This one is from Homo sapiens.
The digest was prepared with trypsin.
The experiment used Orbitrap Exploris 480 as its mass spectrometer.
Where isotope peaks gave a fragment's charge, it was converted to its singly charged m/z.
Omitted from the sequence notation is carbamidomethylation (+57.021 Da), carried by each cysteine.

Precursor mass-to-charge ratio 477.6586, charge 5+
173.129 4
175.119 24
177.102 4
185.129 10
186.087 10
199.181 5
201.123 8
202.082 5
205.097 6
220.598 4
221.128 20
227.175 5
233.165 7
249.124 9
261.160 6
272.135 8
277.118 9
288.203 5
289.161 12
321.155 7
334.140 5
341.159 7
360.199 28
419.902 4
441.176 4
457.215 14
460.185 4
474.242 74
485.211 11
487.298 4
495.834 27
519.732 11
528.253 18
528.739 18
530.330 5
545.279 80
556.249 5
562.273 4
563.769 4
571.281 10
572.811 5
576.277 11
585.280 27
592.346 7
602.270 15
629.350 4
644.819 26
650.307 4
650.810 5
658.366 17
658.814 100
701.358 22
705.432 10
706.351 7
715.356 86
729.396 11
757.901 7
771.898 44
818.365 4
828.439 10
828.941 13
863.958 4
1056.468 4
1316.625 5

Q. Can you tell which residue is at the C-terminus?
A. Arginine (R)

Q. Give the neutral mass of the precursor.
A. Multiplying (m/z − 1.00728) by 5 gives a neutral mass of 2383.257 Da.

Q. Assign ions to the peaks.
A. 175.119 y1, 289.161 y2, 360.199 y3, 474.242 y4, 545.279 y5, 658.366 y6, 729.396 y7, 201.123 b2, 818.365 b7, 1056.468 b9, 528.739 b9 2+, 585.280 b10 2+, 1316.625 b11, 658.814 b11 2+, 715.356 b12 2+, 771.898 b13 2+, 828.439 b14 2+, 863.958 b15 2+, 272.135 y2-NH3, 457.215 y4-NH3, 528.253 y5-NH3, 519.732 b9-H2O 2+, 576.277 b10-H2O 2+, 706.351 b12-H2O 2+, 173.129 a2, 185.129 int(LA), 186.087 int(AN), 199.181 int(II-CO), 227.175 int(II), 233.165 int(LF-CO), 261.160 int(LF), 828.941 b14 2+ 13C

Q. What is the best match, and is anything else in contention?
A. ISMDHPHHTLFIILALANANR
Confidence: firm

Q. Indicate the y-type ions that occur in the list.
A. y1, y2, y3, y4, y5, y6 and y7.

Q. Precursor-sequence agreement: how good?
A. The expected m/z is 477.6589, making the error -0.7 ppm.

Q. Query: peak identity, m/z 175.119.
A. m/z 175.119: y1, the last residue (R), charge 1+.